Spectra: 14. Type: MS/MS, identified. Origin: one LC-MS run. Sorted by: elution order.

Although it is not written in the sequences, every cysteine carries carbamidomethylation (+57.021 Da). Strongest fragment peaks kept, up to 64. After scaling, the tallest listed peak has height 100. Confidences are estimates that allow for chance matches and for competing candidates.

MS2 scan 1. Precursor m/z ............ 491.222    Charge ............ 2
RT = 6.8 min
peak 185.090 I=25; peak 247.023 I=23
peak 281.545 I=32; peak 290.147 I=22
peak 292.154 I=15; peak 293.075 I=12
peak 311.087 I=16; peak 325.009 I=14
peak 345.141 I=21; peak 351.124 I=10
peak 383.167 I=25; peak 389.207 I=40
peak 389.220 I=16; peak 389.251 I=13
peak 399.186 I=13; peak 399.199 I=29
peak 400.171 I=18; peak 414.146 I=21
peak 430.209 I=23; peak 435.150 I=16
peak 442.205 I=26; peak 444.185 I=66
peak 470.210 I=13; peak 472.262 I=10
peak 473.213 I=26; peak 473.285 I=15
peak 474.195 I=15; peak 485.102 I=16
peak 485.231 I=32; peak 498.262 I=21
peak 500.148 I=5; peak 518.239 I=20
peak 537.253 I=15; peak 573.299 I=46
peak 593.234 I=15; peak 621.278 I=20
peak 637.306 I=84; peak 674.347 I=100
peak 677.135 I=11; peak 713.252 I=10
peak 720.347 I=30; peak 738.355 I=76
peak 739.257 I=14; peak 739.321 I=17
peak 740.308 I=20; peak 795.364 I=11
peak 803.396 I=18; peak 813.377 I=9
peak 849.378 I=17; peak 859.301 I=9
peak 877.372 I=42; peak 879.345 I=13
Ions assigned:
290.15  y2 +DR
389.22  y3 +V
637.31  y5 +TM[Oxidation]
738.36  y6 +T
345.14  b3 +NET
593.23  b5 +TM[Oxidation]
518.24  y4-H2O
720.35  y6-H2O
803.40  y7-CH4SO
849.38  y7-H2O
Possible sequences:
- NETTM[Oxidation]VDR, 98%

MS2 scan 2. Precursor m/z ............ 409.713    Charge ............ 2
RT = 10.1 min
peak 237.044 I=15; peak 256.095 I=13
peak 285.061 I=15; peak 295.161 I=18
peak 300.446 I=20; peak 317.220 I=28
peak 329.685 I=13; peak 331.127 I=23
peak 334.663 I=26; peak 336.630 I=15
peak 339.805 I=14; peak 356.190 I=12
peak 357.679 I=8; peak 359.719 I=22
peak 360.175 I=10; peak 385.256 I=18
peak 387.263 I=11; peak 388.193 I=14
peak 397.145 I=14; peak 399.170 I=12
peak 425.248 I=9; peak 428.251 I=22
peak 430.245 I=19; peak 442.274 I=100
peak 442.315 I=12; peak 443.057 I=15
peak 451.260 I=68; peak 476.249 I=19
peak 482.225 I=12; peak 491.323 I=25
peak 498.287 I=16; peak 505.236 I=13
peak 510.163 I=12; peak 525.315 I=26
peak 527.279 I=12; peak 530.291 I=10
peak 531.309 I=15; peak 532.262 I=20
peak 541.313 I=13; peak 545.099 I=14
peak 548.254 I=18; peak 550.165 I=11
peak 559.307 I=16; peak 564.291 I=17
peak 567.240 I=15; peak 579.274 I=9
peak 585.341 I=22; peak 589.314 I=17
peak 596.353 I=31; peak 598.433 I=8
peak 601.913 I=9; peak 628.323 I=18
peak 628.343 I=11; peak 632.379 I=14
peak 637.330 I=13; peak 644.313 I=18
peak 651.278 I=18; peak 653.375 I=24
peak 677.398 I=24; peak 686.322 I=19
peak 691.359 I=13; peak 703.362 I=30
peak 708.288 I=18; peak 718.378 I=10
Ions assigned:
385.26  y3 +PIR
442.27  y4 +G
589.31  y5 +M[Oxidation]
295.16  y5++
644.31  b7
425.25  y4-NH3
525.32  y5-CH4SO
596.35  y6-CH4SO
653.38  y7-CH4SO
Possible sequences:
- TGAM[Oxidation]GPIR, 95%

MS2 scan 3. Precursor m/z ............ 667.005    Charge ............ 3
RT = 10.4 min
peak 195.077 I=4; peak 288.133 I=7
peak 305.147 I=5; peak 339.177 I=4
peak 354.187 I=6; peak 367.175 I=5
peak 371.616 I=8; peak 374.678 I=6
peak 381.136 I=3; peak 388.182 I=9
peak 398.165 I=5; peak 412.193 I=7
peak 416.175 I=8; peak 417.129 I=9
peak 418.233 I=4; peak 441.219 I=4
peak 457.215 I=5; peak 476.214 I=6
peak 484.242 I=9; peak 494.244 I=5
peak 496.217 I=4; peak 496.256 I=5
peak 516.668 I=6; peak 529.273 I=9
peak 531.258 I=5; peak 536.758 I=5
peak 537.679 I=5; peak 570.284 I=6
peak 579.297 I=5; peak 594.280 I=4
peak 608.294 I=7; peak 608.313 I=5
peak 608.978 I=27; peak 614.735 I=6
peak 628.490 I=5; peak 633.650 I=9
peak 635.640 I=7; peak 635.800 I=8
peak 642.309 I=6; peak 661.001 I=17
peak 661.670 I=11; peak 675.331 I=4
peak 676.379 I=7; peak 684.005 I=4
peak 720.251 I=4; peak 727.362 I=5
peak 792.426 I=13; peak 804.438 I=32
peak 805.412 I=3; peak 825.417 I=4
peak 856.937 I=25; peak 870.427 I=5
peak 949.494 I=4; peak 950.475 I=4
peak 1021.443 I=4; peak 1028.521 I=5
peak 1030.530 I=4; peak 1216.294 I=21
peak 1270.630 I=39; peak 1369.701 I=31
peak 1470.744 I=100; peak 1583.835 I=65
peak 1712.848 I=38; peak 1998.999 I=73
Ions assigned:
676.38  y6
804.44  y8 +AG
1028.52  y10 +SH
1270.63  y12 +NQ
1369.70  y13 +V
1470.74  y14 +T
1583.84  y15 +L
792.43  y15++
1712.85  y16 +E
856.94  y16++
949.49  y18++ +GQ
416.18  b4
570.28  y11-NH3++
727.36  y14-NH3++
398.17  b4-H2O
825.42  b8-H2O
388.18  a4
661.00  parent-H2O+++
1999.00  parent
Possible sequences:
- TGQELTVNQSHAGSSKQAR, 99%

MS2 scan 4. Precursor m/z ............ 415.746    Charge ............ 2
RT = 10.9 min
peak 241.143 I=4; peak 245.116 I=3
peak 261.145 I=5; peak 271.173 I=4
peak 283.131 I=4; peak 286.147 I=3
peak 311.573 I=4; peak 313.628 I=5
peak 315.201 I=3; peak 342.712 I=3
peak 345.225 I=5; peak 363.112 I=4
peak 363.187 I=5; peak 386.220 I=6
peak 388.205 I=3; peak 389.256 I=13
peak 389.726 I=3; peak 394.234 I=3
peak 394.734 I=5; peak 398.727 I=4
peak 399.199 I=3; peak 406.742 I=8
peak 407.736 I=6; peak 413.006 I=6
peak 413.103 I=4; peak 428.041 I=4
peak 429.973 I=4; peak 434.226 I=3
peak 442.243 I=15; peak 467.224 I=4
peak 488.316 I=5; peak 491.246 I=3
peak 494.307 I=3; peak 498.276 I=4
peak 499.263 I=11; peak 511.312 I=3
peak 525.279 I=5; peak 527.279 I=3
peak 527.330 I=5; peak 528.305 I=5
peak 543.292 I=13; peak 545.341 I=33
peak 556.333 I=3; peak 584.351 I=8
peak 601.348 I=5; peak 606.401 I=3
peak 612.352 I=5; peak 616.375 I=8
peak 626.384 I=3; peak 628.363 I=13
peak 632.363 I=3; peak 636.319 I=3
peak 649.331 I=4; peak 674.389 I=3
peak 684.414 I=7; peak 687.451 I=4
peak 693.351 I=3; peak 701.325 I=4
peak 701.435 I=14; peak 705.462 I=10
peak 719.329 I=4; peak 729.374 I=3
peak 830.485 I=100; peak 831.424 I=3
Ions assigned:
389.26  y3 +TLR
488.32  y4 +V
545.34  y5 +G
701.44  y6 +R
286.15  b2 +ER
442.24  b4 +GV
543.29  b5 +T
271.17  y2-NH3
527.33  y5-H2O
528.31  y5-NH3
684.41  y6-NH3
342.71  y6-NH3++
525.28  b5-H2O
406.74  parent-H2O++
830.49  parent
Possible sequences:
- ERGVTLR, 99%

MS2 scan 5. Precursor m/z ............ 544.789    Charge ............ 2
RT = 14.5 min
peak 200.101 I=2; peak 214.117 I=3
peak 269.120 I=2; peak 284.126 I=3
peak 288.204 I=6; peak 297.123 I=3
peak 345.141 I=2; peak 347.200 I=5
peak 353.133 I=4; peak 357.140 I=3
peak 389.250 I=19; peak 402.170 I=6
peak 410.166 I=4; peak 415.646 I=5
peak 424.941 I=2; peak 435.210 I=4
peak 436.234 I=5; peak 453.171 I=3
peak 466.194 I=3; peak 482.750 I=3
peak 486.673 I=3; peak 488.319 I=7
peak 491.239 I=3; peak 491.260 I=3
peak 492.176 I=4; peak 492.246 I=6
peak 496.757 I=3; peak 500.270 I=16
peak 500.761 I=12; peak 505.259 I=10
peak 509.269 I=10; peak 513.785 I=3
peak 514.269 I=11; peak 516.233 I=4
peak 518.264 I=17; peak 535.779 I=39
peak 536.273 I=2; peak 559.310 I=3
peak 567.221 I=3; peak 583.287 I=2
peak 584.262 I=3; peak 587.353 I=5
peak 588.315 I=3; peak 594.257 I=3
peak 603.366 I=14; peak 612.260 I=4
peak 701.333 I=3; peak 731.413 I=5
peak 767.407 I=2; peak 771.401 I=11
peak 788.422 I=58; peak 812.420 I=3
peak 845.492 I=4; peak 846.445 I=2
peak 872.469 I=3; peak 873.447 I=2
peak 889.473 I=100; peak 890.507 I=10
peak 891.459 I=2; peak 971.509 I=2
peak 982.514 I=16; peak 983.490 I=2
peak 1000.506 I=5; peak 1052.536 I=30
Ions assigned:
288.20  y2 +IR
389.25  y3 +T
488.32  y4 +V
731.41  y6 +EN
788.42  y7 +G
889.47  y8 +T
509.27  y9++ +Q
200.10  b2 +AQ
771.40  y7-NH3
436.23  y8-H2O++
1000.51  y9-NH3
500.27  y9-H2O++
500.76  y9-NH3++
284.13  b3-NH3
535.78  parent-H2O++
536.27  parent-NH3++
214.12  NV internal
Possible sequences:
- AQTGENVTIR, 99%

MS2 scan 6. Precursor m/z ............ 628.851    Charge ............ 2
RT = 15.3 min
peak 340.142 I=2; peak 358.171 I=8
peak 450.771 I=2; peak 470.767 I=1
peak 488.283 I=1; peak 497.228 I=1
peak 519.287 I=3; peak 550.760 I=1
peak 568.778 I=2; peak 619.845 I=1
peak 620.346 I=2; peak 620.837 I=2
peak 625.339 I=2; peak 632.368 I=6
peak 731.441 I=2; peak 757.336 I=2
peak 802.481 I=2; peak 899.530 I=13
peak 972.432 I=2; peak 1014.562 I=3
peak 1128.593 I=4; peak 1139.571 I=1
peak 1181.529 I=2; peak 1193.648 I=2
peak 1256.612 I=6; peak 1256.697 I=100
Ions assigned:
519.29  y5
632.37  y6 +I
731.44  y7 +V
802.48  y8 +A
899.53  y9 +P
1014.56  y10 +D
1128.59  y11 +N
358.17  b3 +KND
625.34  b6 +PAV
470.77  b9++ +ITT
619.85  parent-H2O++
620.35  parent-NH3++
1256.70  parent
Possible sequences:
- KNDPAVITTAAR, 99%

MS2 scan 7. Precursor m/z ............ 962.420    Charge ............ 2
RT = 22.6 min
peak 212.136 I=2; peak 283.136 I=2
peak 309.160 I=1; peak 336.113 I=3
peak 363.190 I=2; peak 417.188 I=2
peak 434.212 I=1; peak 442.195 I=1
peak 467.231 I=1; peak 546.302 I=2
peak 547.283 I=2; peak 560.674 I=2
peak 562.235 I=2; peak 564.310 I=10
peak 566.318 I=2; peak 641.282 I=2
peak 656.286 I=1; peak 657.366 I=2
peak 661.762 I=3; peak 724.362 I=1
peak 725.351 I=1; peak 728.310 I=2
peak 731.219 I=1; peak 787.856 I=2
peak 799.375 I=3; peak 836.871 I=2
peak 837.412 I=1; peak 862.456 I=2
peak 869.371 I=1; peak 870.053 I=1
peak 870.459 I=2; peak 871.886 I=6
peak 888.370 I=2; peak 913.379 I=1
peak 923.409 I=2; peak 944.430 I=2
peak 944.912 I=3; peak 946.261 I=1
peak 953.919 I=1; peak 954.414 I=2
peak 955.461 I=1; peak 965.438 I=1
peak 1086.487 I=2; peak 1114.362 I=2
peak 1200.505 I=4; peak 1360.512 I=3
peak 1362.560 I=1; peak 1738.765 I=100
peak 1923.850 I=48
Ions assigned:
363.19  y3 +DTK
641.28  y5 +YD
913.38  y8 +QSG
1200.51  y11 +DTA
1360.51  y12 +C
1738.77  y16
283.14  b3 +NAP
564.31  b6 +PAL
728.31  y13-H2O++
546.30  b6-H2O
547.28  b6-NH3
923.41  b9-NH3
953.92  parent-NH3++
954.41  parent-NH3++ iso1
Possible sequences:
- NAPPALCDTAQSGYDDTK, 90%

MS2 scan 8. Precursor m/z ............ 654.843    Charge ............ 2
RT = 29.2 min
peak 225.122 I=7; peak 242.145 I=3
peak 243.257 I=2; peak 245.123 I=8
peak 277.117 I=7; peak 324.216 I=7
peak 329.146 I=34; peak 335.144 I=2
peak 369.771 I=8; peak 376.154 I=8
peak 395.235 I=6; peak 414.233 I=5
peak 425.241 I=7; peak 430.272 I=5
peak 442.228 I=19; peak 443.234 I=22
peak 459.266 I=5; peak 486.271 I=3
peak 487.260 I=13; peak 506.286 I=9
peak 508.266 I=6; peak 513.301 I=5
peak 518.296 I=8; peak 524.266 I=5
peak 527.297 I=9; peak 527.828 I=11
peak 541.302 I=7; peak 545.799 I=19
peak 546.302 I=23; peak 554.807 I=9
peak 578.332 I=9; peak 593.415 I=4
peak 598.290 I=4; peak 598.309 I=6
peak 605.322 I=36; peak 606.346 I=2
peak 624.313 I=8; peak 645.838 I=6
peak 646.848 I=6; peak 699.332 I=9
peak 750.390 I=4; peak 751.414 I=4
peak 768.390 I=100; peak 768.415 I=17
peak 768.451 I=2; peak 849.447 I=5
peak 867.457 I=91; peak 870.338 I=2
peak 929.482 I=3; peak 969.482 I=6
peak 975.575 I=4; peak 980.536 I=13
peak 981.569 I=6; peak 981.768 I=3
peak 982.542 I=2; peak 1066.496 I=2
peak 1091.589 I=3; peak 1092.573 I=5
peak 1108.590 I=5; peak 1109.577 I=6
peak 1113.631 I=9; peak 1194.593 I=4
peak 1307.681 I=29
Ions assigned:
605.32  y5
768.39  y6 +Y
867.46  y7 +V
980.54  y8 +I
1108.59  y9 +Q
554.81  y9++
329.15  b3 +AEQ
442.23  b4 +I
541.30  b5 +V
245.12  y2-NH3
486.27  y4-H2O
487.26  y4-NH3
750.39  y6-H2O
849.45  y7-H2O
1091.59  y9-NH3
545.80  y9-H2O++
524.27  b5-NH3
414.23  a4
513.30  a5
645.84  parent-H2O++
546.30  y9-H2O++ iso1
Possible sequences:
- AEQIVYTELSR, 99%

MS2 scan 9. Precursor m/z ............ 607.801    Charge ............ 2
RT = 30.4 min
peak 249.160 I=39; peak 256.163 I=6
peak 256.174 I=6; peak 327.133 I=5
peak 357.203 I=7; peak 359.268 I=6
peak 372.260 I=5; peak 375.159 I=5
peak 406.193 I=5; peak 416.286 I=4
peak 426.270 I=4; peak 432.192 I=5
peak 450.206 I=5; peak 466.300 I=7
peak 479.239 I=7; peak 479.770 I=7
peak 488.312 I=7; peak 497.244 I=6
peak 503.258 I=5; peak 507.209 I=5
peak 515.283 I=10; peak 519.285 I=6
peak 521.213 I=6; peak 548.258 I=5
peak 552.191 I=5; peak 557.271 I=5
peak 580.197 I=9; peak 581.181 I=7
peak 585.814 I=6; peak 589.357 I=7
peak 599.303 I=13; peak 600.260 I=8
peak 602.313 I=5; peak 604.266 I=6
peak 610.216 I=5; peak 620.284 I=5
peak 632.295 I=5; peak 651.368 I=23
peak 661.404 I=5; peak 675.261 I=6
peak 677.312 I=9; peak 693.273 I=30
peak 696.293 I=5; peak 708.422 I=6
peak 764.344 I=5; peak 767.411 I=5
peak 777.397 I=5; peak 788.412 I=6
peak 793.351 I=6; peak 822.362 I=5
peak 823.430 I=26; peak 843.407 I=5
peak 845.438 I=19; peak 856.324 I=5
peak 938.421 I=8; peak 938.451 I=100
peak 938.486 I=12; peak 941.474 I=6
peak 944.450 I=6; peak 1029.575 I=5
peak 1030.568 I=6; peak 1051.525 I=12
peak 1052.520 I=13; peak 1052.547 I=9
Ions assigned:
359.27  y3 +IVK
488.31  y4 +E
651.37  y5 +Y
823.43  y7 +GD
938.45  y8 +D
1051.53  y9 +L
856.32  b7
249.16  a2
1052.52  y9 iso1
Possible sequences:
- YLDGDYEIVK, 99%

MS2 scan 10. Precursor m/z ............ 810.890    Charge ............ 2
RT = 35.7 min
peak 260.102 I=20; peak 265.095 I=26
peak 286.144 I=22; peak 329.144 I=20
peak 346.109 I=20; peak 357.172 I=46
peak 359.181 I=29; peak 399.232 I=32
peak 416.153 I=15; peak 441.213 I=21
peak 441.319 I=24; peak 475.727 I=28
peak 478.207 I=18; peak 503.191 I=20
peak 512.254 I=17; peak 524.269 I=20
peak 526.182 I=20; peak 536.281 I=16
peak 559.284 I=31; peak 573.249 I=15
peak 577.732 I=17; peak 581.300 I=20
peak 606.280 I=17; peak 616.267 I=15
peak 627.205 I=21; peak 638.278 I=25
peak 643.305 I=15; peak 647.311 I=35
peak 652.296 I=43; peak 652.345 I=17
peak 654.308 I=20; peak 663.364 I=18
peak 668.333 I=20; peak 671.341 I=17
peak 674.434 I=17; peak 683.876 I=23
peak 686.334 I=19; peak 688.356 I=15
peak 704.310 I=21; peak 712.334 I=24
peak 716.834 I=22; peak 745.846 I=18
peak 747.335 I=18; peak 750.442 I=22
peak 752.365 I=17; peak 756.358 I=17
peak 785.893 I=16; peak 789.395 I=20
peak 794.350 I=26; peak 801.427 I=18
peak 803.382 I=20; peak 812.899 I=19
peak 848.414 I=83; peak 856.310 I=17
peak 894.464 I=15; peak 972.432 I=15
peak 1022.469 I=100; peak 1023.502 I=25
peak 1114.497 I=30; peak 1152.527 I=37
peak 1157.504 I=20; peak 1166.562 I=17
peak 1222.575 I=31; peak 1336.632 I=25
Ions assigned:
652.30  y6
848.41  y8 +PV
1022.47  y10 +SS
1222.58  y12 +AE
668.33  y13++ +I
286.14  b3 +GLD
686.33  b7
716.83  y14-H2O++
581.30  b6-H2O
Possible sequences:
- GLDIAESSPVDGFDAK, 90%

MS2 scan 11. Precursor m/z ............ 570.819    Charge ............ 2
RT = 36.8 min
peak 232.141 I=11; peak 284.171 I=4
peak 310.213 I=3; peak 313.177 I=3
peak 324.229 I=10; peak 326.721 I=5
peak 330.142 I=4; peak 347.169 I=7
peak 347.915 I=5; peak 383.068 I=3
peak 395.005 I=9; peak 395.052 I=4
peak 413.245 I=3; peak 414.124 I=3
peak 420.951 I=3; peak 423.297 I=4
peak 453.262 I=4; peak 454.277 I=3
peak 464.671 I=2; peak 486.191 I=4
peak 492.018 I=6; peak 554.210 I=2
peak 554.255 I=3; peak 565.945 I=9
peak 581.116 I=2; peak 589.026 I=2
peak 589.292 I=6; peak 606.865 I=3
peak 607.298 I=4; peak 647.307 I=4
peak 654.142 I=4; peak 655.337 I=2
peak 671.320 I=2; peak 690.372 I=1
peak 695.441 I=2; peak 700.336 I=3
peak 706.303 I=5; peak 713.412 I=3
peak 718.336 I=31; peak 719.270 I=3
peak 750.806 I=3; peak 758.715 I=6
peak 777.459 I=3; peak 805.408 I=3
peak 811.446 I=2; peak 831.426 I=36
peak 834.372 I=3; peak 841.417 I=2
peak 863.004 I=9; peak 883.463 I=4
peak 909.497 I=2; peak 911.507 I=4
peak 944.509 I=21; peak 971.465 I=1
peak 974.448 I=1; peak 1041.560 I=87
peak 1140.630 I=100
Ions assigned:
232.14  y2 +GR
347.17  y3 +D
589.29  y5 +LE
718.34  y6 +E
831.43  y7 +L
944.51  y8 +L
1041.56  y9 +P
310.21  b3 +VPL
423.30  b4 +L
909.50  b8
330.14  y3-NH3
700.34  y6-H2O
1140.63  parent
324.23  PLL internal
Possible sequences:
- VPLLELEDGR, 99%

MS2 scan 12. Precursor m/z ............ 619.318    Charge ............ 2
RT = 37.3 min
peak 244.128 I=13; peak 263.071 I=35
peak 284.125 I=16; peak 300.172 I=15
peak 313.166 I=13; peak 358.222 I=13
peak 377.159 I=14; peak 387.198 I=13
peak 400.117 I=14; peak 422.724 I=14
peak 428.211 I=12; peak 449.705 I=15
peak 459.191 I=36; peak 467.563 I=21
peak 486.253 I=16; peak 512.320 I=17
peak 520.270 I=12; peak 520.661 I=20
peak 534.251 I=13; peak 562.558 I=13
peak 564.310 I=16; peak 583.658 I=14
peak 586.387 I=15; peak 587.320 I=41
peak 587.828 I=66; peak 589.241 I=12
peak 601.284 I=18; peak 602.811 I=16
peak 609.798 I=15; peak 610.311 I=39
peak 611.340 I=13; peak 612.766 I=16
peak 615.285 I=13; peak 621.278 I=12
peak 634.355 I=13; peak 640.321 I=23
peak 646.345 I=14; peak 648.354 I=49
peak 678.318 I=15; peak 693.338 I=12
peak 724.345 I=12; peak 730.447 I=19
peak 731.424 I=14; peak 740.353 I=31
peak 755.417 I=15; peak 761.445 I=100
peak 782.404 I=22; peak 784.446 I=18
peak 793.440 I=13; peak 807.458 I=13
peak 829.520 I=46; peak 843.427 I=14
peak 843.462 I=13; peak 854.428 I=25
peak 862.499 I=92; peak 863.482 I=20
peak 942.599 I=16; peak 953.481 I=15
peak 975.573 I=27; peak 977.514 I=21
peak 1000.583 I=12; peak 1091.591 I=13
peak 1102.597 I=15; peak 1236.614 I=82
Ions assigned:
648.35  y6
761.45  y7 +I
862.50  y8 +T
975.57  y9 +L
263.07  b2 +M[Oxidation]D
459.19  b4-H2O
587.32  parent-CH4SO++
610.31  parent-H2O++
Possible sequences:
- M[Oxidation]DLTITTLEGK, 90%

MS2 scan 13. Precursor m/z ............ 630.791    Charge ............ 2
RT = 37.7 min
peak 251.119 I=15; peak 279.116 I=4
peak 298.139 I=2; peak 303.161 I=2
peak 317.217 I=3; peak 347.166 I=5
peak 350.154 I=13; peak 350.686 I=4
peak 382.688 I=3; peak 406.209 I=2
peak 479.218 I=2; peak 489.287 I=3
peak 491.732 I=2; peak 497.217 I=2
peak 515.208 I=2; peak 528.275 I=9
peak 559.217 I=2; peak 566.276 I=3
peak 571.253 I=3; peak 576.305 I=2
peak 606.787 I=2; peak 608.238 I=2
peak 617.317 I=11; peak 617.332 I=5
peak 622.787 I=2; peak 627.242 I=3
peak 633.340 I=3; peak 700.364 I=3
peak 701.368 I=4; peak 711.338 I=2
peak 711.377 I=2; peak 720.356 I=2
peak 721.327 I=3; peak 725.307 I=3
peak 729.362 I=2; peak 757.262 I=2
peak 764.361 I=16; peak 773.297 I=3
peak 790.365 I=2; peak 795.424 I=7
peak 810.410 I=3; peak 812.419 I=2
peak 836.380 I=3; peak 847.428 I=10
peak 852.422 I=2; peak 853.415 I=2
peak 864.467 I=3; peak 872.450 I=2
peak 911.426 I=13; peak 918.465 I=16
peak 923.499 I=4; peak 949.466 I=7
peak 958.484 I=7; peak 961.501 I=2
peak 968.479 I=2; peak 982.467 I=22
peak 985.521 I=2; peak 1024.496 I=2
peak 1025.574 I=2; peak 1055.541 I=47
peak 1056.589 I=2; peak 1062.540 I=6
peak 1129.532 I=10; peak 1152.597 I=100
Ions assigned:
617.33  y5
764.36  y6 +M[Oxidation]
382.69  y6++
911.43  y7 +F
982.47  y8 +A
491.73  y8++
1129.53  y9 +F
279.12  b2 +MF
350.15  b3 +A
497.22  b4 +F
773.30  b6 +M[Oxidation]E
700.36  y6-CH4SO
350.69  y6-CH4SO++
847.43  y7-CH4SO
918.47  y8-CH4SO
479.22  b4-H2O
251.12  a2
Possible sequences:
- MFAFM[Oxidation]EEAIR, 99%

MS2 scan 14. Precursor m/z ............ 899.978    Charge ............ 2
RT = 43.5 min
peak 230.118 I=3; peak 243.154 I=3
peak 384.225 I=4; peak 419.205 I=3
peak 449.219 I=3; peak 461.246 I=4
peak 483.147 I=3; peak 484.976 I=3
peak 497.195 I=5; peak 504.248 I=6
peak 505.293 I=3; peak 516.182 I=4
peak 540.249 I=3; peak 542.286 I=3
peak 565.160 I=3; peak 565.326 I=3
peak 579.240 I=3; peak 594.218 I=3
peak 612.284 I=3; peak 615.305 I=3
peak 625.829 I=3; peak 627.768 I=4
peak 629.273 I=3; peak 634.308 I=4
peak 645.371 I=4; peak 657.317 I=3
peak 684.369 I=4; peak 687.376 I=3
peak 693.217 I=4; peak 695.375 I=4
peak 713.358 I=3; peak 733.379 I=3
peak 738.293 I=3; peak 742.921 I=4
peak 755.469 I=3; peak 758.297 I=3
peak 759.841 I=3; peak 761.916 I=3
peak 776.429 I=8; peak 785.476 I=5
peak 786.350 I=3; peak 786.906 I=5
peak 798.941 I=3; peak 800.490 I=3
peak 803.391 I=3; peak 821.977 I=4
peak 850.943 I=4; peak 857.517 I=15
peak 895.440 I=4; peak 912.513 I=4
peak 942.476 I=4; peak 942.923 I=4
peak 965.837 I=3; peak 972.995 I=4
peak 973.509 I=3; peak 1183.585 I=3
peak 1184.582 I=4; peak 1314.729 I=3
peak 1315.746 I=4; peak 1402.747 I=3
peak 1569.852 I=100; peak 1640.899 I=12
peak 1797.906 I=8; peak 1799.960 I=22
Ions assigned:
800.49  y8
857.52  y9 +G
1314.73  y14
1569.85  y17 +PAS
1640.90  y18 +A
230.12  b3 +SAA
1183.59  b14
776.43  y17-H2O++
1184.58  b14 iso1
Possible sequences:
- SAAPASGSVDVGAILDAAVK, 90%

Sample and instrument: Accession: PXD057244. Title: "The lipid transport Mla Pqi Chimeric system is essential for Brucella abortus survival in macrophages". Species: Brucella abortus. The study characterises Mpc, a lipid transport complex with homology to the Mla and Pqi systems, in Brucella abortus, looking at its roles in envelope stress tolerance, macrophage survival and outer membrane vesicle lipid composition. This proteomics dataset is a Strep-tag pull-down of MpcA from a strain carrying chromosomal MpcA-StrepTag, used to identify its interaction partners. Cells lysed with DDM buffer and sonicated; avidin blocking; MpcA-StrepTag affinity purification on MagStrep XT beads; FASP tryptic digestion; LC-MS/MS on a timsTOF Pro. Recorded for this sample: material: cell lysate; extract: Strep-tag affinity pull-down of MpcA (MagStrep XT beads). Proteolytic enzyme: trypsin. Instrument = timsTOF Pro.